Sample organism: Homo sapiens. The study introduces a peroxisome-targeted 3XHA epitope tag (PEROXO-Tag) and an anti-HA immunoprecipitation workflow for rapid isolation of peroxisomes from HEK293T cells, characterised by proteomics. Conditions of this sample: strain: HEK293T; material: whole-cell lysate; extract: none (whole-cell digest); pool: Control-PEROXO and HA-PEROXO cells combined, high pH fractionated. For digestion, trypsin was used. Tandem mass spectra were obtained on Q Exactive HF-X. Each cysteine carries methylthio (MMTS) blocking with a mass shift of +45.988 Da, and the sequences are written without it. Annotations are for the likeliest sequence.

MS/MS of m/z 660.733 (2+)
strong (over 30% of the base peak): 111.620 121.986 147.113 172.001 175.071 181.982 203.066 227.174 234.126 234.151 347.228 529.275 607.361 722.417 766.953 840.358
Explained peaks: y1 147.113, y3 347.228, y7 840.358, b2 203.066, a2 175.071
Shortlist:
  SDCESQECVTK - 90%
Modified residues: only the fixed ones | Bond coverage: 4 of 10 | Organism: Homo sapiens | Measured neutral mass: 1319.451 Da